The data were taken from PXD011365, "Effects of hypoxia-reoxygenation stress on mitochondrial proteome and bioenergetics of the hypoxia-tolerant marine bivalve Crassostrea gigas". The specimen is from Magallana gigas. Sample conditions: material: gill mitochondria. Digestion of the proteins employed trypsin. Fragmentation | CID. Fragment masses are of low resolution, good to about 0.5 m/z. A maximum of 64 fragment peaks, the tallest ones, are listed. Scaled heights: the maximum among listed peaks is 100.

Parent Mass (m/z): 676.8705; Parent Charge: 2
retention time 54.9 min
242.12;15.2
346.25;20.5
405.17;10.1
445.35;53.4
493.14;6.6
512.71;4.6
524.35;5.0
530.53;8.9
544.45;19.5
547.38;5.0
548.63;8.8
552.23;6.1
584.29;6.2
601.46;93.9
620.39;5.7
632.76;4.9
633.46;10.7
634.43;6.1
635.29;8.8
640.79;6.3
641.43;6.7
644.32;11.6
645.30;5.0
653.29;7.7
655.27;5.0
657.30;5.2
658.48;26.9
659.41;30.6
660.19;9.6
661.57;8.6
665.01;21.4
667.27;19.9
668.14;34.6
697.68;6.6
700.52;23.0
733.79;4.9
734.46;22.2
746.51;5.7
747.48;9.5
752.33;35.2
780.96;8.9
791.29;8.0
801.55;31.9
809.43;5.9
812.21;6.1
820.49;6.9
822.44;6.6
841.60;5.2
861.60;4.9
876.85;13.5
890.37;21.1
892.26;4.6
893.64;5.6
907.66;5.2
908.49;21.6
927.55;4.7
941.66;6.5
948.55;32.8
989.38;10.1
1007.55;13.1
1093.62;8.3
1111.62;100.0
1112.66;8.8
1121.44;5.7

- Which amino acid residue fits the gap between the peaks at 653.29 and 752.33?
  Difference 99.04, in line with valine (V) (residue mass 99.07).

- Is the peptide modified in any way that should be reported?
  No modification to report.

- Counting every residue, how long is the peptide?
  12 amino acid residues.

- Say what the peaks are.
  y(10) = 1111.62; y(6) = 601.46; y(4) = 445.35; b(6) = 752.33; precursor-H2O++ = 668.14; y(9) = 948.55; y(8) = 801.55; y(7) = 700.52; b(6)-H2O = 734.46; b(8) = 908.49; b(8)-H2O = 890.37; y(3) = 346.25; y(5) = 544.45; b(2) = 242.12; b(9) = 1007.55; b(3) = 405.17; b(5)-H2O = 635.29; y(10) M+1 = 1112.66; y(10)-H2O or a(10) = 1093.62; b(5) = 653.29; y(6)-NH3 = 584.29; b(4) = 552.23; b(7) = 809.43; y(11)++ = 620.39; b(10) = 1121.44; a(4) = 524.35

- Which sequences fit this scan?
  IQYFTVGVVNGR
Assignment confidence: very strong

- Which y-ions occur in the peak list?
  y3, y4, y5, y6, y7, y8, y9, y10 and y11.

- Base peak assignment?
  m/z 1111.62, ion y(10), the last 10 residues (YFTVGVVNGR), charge 1+.

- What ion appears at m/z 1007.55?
  m/z 1007.55 is identified as b(9), representing the first 9 residues (IQYFTVGVV), charge 1+.

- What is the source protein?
  Neural cell adhesion molecule 1 (A0A8W8L2H7), residues 563 to 574 (not unique: other genes encoding it, 3).